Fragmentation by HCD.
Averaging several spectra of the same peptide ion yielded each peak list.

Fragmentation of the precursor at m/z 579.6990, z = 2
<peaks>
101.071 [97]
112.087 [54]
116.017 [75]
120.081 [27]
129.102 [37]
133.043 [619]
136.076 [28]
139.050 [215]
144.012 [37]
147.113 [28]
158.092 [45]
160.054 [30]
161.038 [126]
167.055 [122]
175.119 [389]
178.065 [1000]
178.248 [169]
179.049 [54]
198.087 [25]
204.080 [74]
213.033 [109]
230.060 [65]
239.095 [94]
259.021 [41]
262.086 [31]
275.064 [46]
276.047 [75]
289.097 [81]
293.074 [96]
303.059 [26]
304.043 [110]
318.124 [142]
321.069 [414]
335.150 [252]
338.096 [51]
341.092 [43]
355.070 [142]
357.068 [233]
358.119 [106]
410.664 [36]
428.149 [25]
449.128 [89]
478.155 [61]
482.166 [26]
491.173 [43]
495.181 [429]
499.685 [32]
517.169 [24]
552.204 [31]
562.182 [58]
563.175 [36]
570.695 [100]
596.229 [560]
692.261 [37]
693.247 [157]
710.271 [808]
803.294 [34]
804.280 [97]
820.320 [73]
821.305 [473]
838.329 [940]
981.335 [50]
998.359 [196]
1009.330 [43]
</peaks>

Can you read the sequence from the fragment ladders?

In neutral form, the 2+ precursor at m/z 579.6990 has a mass of 1157.383 Da.

y series | from C-terminus | start H2O + H+ (19.018):
y1 175.119: +156.101 = R
y(n) 335.150: +160.031 = possibly C + G
y(n) 495.181: +160.031 = possibly C + G
y(n) 596.229: +101.048 = T
y(n) 710.271: +114.042 = N
y(n) 838.329: +128.058 = Q
y(n) 998.359: +160.030 = possibly C + G
From the last y ion up to MH+: 160.03 = possibly C + G

From the N-terminus, the b series, with one proton (1.007) as its origin:
b(n) 321.069: +320.062 = a gap, left open
b(n) 449.128: +128.059 = Q
b(n) 563.175: +114.047 = N

Together the steps give (160.03 Da)(160.030 Da)QNT(160.031 Da)(160.031 Da)R, with each open stretch written as its mass.

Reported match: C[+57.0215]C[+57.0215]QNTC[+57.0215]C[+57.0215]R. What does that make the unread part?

C[+57.0215] accounts for the 160.03 gap (calc. 160.031).
C[+57.0215] accounts for the 160.030 gap (calc. 160.031).
C[+57.0215] accounts for the 160.031 gap (calc. 160.031).
C[+57.0215] accounts for the 160.031 gap (calc. 160.031).
Total: 1157.383 Da calculated, 1157.383 Da from the precursor.

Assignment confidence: firm, 99%
Interpreted peaks:
* 101.071 = Imm-Q
* 112.087 = Imm-R-NH3
* 133.043 = a1
* 158.092 = y1-NH3
* 175.119 = y1
* 262.086 = int. TC[+57.0215]
* 289.097 = int. C[+57.0215]Q
* 293.074 = a2
* 303.059 = b2-H2O
* 318.124 = y2-NH3
* 321.069 = b2
* 335.150 = y2
* 410.664 = y6-H2O++
* 449.128 = b3
* 478.155 = y3-NH3
* 491.173 = y7-NH3++
* 495.181 = y3
* 499.685 = y7++
* 563.175 = b4
* 570.695 = precursor-H2O++
* 596.229 = y4
* 692.261 = y5-H2O
* 693.247 = y5-NH3
* 710.271 = y5
* 820.320 = y6-H2O
* 821.305 = y6-NH3
* 838.329 = y6
* 981.335 = y7-NH3
* 998.359 = y7